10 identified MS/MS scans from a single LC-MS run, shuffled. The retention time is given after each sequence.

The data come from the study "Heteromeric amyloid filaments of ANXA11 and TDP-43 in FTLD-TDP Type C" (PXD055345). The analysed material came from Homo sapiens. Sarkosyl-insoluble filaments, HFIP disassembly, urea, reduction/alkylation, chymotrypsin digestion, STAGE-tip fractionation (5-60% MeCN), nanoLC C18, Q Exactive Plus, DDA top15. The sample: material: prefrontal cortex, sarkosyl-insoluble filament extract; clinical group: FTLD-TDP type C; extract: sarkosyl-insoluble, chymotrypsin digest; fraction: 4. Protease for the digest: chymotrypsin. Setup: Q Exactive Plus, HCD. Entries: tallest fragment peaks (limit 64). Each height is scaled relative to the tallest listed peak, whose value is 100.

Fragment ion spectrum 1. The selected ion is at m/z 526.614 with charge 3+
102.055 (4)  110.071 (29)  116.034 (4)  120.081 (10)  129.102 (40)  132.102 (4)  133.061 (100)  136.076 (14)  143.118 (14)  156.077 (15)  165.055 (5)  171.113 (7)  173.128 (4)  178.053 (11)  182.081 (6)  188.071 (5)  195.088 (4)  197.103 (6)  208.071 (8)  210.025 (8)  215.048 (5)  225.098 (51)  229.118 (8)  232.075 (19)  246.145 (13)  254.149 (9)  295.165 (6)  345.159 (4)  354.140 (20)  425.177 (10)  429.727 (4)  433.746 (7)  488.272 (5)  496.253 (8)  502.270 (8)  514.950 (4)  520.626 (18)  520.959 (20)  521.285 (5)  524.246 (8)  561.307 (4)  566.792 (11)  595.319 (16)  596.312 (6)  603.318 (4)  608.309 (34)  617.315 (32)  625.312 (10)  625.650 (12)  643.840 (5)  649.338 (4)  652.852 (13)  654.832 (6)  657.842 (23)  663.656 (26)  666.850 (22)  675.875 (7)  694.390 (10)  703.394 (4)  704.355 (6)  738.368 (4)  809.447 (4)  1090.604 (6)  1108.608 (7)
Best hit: SHEAVKTHIETVIN (secure)
Assigned peaks: {"133.061": "y1", "225.098": "b2", "608.309": "b11-H2O^2", "617.315": "b11^2", "110.071": "immonium H", "657.842": "b12-H2O^2", "666.850": "b12^2", "354.140": "b3", "143.118": "AV-CO internal", "246.145": "y2", "566.792": "b10^2", "425.177": "b4", "524.246": "b5", "502.270": "b9^2", "496.253": "a5", "229.118": "y2-NH3", "171.113": "AV internal", "197.103": "a2", "116.034": "y1-NH3", "102.055": "immonium E"}
RT: 37.8 min

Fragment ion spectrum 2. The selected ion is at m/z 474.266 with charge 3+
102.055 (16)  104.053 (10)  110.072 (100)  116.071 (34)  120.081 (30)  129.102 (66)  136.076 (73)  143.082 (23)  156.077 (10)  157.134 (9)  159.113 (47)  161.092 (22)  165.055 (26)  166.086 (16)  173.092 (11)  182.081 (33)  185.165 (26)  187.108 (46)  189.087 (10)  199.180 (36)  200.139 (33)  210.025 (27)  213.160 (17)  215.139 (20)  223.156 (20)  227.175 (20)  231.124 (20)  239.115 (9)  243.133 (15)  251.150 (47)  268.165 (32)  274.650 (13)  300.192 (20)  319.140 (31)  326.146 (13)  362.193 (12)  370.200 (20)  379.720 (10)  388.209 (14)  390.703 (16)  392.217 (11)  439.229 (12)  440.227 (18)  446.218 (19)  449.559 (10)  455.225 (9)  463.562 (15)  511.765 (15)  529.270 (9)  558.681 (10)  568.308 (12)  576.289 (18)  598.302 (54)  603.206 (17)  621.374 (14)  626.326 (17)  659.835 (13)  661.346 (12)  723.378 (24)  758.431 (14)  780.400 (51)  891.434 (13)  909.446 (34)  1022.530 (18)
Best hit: VSVLLEGPPHSGKT (secure)
Assigned peaks: {"110.072": "immonium H", "780.400": "y8", "159.113": "a2", "187.108": "b2", "909.446": "y9", "116.071": "y2-NH3^2", "268.165": "b3-H2O", "723.378": "y7", "300.192": "SVL internal", "446.218": "y9-H2O^2", "1022.530": "y10", "626.326": "y6", "390.703": "y8^2", "102.055": "y1-H2O", "511.765": "y10^2", "891.434": "y9-H2O", "362.193": "y7^2", "568.308": "y11^2", "392.217": "y4", "529.270": "y5", "455.225": "y9^2"}
RT: 51.2 min

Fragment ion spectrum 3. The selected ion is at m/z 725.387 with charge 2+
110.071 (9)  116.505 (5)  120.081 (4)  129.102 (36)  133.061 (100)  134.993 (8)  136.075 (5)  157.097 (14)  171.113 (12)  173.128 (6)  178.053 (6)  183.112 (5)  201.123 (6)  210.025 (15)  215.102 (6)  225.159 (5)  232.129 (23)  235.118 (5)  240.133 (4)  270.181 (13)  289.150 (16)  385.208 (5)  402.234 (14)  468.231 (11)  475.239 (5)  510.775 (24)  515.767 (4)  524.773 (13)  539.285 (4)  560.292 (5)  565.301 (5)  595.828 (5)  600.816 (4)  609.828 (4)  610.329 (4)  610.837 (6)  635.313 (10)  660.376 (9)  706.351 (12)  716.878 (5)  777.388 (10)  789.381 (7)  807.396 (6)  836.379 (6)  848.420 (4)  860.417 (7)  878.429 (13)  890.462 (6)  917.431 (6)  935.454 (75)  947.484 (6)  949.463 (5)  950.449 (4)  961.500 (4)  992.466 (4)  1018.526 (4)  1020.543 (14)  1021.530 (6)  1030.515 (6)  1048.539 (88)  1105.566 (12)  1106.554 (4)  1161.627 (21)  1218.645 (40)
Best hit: VTAPHEATAGIIGVN (secure)
Assigned peaks: {"133.061": "y1", "1048.539": "b11", "935.454": "b10", "1218.645": "b13", "129.102": "GV-CO internal", "232.129": "y2", "1161.627": "b12", "289.150": "y3", "1020.543": "a11", "402.234": "y4", "157.097": "GV internal", "878.429": "b9", "270.181": "IGV internal", "524.773": "b11^2", "706.351": "b7", "171.113": "GI internal", "468.231": "b10^2", "635.313": "b6", "110.071": "immonium H", "860.417": "b9-H2O", "789.381": "b8-H2O", "215.102": "y2-NH3", "173.128": "a2", "807.396": "b8", "201.123": "b2", "183.112": "b2-H2O", "385.208": "y4-NH3", "716.878": "p-NH3^2", "235.118": "PH internal", "515.767": "b11-H2O^2", "610.329": "b13^2 iso1", "609.828": "b13^2", "600.816": "b13-H2O^2"}
RT: 62.3 min

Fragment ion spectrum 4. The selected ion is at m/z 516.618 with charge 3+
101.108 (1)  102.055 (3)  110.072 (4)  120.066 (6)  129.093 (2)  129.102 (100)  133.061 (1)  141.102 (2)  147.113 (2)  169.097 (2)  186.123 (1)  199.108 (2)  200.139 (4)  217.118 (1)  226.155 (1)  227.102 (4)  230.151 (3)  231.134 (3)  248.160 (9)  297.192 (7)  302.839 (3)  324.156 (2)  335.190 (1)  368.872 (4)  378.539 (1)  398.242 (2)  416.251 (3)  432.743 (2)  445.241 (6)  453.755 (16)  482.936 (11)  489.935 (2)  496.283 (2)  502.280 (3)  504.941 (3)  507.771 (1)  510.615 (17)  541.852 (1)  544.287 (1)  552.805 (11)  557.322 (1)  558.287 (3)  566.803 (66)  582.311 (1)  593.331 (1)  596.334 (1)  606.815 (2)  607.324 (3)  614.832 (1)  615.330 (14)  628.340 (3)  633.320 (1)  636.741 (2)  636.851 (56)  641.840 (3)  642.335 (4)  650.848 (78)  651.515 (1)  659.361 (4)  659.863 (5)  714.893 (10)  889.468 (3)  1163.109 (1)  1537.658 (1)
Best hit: HRRSQLQPEPAKT (secure)
Assigned peaks: {"650.848": "b11^2", "566.803": "b9^2", "510.615": "p-H2O^3", "453.755": "b7^2", "615.330": "b10^2", "714.893": "b12^2", "248.160": "y2", "297.192": "PAK internal", "120.066": "y1", "445.241": "b7-NH3^2", "200.139": "AK internal", "227.102": "PE internal", "110.072": "immonium H", "558.287": "b9-NH3^2", "641.840": "b11-H2O^2", "889.468": "b7-NH3", "102.055": "y1-H2O", "231.134": "y2-NH3", "230.151": "y2-H2O", "502.280": "b8^2", "416.251": "y4", "169.097": "PA internal", "324.156": "PEP internal", "606.815": "b10-NH3^2", "141.102": "PA-CO internal", "199.108": "PE-CO internal", "398.242": "y4-H2O", "101.108": "immonium K"}
RT: 12.7 min

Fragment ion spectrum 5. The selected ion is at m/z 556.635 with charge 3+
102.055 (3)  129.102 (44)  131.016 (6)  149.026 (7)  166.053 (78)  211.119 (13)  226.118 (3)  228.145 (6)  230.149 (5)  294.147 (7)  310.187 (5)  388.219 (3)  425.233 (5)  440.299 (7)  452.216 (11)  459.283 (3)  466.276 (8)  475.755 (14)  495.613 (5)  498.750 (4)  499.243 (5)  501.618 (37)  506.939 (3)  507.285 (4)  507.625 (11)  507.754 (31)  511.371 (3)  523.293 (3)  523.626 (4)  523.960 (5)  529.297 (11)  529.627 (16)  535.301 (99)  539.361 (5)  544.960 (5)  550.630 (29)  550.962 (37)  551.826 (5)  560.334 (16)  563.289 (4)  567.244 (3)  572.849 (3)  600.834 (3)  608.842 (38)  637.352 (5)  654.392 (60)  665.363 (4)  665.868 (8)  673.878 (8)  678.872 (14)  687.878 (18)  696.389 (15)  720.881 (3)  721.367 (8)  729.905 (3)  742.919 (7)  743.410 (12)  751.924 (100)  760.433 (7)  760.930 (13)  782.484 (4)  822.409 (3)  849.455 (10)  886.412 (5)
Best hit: ARVIVDKYRDGTKM(ox) (secure)
Assigned peaks: {"751.924": "b13^2", "535.301": "p-CH4SO^3", "166.053": "y1", "654.392": "b6", "608.842": "b10^2", "550.962": "p-NH3^3", "507.754": "y8^2", "550.630": "p-H2O^3", "687.878": "b12^2", "678.872": "b12-H2O^2", "475.755": "y8-CH4SO^2", "211.119": "b2-NH3", "743.410": "b13-NH3^2", "452.216": "y4", "742.919": "b13-H2O^2", "294.147": "y2", "440.299": "b4", "228.145": "b2", "539.361": "b5", "230.149": "y2-CH4SO", "886.412": "y7", "310.187": "b3-NH3", "637.352": "b11^2", "499.243": "y8-NH3^2", "498.750": "y8-H2O^2", "782.484": "b7", "563.289": "DKYR internal", "720.881": "y12^2", "822.409": "y7-CH4SO", "388.219": "y4-CH4SO", "511.371": "a5", "567.244": "y5", "102.055": "y1-CH4SO"}
RT: 18.7 min

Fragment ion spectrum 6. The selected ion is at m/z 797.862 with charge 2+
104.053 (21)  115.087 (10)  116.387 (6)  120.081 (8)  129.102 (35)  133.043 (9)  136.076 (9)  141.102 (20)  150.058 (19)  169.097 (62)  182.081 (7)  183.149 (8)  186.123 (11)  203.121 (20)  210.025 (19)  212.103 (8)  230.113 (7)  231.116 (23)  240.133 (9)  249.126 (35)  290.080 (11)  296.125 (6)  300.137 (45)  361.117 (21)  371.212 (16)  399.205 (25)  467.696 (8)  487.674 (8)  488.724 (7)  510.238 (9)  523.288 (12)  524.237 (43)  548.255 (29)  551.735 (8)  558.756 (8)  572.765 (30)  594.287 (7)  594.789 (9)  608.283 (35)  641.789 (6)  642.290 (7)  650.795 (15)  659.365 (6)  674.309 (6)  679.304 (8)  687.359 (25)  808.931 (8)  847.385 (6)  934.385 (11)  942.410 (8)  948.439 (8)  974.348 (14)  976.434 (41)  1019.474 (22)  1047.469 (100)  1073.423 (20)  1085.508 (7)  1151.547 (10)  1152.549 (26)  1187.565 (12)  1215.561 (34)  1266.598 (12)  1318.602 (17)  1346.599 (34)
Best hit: ISRC(cam)AVC(cam)EAPAMVM (secure)
Assigned peaks: {"1047.469": "b9", "169.097": "AP internal", "300.137": "PAM internal", "524.237": "b9^2", "976.434": "b8", "249.126": "y2", "608.283": "b11^2", "1215.561": "b11", "1346.599": "b12", "572.765": "b10^2", "548.255": "y5", "399.205": "PAMV internal", "687.359": "b6", "231.116": "y2-H2O", "1019.474": "a9", "104.053": "immonium M", "361.117": "C(cam)EA internal", "141.102": "AP-CO internal", "150.058": "y1", "1318.602": "a12", "1187.565": "a11", "290.080": "C(cam)E internal", "133.043": "immonium C(cam)", "240.133": "APA internal", "948.439": "a8", "488.724": "b8^2", "847.385": "b7", "659.365": "a6"}
RT: 71.9 min

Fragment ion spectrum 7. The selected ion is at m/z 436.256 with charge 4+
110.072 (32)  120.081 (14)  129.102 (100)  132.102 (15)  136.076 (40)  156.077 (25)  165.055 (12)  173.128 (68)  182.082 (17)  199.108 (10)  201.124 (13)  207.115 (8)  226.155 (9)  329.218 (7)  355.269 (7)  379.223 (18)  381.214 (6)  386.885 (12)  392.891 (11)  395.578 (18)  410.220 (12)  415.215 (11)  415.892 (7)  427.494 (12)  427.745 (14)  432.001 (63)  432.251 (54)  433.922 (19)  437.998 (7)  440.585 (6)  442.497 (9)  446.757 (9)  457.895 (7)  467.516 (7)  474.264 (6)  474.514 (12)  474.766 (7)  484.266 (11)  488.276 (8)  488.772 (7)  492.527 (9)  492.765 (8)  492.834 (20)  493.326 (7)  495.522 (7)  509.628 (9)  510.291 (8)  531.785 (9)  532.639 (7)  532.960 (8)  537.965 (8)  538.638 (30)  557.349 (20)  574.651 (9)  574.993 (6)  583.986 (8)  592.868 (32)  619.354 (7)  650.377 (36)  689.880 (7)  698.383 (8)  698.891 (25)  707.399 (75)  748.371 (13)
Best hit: KSINN(deam)AEKRGKRQVL (probable); or KSIN(deam)NAEKRGKRQVL (outside chance)
The site of the modification is ambiguous.
Assigned peaks, assuming the first: {"707.399": "y12^2", "432.001": "p-NH3^4", "432.251": "p-NH3^4 iso1", "650.377": "y11^2", "592.868": "y10^2", "538.638": "y14^3", "698.891": "y12-NH3^2", "492.834": "y8^2", "557.349": "y9^2", "433.922": "y11^3", "395.578": "y10^3", "132.102": "y1", "199.108": "b2-NH3", "509.628": "y13^3", "698.383": "y12-H2O^2", "329.218": "b3"}
RT: 15.1 min

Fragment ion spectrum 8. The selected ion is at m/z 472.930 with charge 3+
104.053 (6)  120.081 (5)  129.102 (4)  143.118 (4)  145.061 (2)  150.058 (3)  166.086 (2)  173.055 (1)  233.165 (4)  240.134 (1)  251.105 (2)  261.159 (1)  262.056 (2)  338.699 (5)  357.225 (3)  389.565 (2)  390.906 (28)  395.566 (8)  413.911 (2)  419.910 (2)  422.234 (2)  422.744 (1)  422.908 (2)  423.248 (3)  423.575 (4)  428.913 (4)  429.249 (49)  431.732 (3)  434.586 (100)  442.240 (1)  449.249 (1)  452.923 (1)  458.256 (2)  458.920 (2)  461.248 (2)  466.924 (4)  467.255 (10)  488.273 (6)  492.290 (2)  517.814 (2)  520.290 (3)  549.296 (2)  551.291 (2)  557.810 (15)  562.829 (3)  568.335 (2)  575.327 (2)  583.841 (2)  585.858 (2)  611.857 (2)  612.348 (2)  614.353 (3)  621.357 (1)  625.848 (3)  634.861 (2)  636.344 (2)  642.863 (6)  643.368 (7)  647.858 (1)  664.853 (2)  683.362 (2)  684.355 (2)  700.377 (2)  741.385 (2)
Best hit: DGIRLGERLRTM (secure)
Assigned peaks: {"434.586": "y11^3", "557.810": "y9-NH3^2", "467.255": "p-NH3^3", "643.368": "y11-NH3^2 iso1", "642.863": "y11-NH3^2", "104.053": "immonium M", "488.273": "y8^2", "338.699": "y5^2", "466.924": "p-H2O^3", "614.353": "y10-NH3^2", "150.058": "y1", "625.848": "b11-NH3^2", "520.290": "y4", "431.732": "y7^2", "145.061": "a2", "741.385": "b7", "575.327": "b10-NH3^2", "612.348": "b6", "251.105": "y2", "583.841": "b10^2", "442.240": "b4", "173.055": "b2", "449.249": "b8^2"}
RT: 58.6 min

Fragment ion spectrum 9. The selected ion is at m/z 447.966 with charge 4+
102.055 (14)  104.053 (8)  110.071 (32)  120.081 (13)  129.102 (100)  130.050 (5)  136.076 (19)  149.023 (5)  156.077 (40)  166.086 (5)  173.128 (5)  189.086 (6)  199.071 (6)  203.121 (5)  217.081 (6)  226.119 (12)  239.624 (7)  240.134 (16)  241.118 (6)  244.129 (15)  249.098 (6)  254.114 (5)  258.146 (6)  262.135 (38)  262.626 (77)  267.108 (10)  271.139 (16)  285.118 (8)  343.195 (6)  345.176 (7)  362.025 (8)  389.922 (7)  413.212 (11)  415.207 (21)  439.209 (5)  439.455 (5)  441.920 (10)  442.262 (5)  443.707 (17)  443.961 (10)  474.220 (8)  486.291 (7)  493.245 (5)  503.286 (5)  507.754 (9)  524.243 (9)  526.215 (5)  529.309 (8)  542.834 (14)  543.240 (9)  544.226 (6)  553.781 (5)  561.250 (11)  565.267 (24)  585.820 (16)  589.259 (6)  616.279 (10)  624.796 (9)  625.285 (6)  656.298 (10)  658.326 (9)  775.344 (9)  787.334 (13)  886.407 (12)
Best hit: KESESVDKVMDQKEH (secure)
Assigned peaks: {"262.626": "y4-NH3^2", "156.077": "y1", "262.135": "y4-H2O^2", "110.071": "immonium H", "565.267": "y9^2", "443.707": "y7^2", "271.139": "y4^2", "240.134": "b2-H2O", "244.129": "DK internal", "102.055": "immonium E", "787.334": "y6", "886.407": "y7", "413.212": "y3", "561.250": "b5", "267.108": "y2-H2O", "656.298": "y5", "616.279": "b11-NH3^2", "775.344": "b7", "624.796": "b11^2", "524.243": "y4-NH3", "507.754": "y8^2", "543.240": "b5-H2O", "104.053": "immonium M", "285.118": "y2", "474.220": "b4", "345.176": "b3", "189.086": "ES-CO internal", "258.146": "b2", "544.226": "b5-NH3", "217.081": "ES internal", "343.195": "VDK internal", "199.071": "ES-H2O internal", "241.118": "b2-NH3", "442.262": "VDKV internal", "493.245": "b9-NH3^2"}
RT: 19.8 min

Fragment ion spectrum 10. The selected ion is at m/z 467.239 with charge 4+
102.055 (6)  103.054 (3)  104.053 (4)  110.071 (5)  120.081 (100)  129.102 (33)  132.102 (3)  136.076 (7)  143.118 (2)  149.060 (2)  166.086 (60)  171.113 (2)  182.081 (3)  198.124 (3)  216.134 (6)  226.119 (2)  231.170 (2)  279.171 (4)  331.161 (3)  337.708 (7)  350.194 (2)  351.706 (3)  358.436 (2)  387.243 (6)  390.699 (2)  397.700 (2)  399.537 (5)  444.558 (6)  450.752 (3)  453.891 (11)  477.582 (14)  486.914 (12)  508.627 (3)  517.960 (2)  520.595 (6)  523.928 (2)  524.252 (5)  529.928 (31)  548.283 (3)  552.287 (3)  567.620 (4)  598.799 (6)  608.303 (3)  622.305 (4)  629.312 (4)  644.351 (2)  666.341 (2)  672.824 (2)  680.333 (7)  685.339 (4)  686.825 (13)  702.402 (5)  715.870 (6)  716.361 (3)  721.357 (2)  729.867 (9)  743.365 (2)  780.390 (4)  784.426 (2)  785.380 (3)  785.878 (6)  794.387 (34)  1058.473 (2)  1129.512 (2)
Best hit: SKDKANMQHRYVELF (secure)
Assigned peaks: {"120.081": "immonium F", "166.086": "y1", "794.387": "b13^2", "529.928": "b13^3", "486.914": "b12^3", "453.891": "b11^3", "729.867": "b12^2", "136.076": "immonium Y", "680.333": "b11^2", "102.055": "immonium E", "216.134": "b2", "598.799": "b10^2", "785.878": "b13-NH3^2", "399.537": "b10^3", "110.071": "immonium H", "567.620": "b14^3", "279.171": "y2", "104.053": "immonium M", "331.161": "b3", "785.380": "b13-H2O^2", "548.283": "RYVE internal", "198.124": "b2-H2O", "721.357": "b12-NH3^2"}
RT: 55.9 min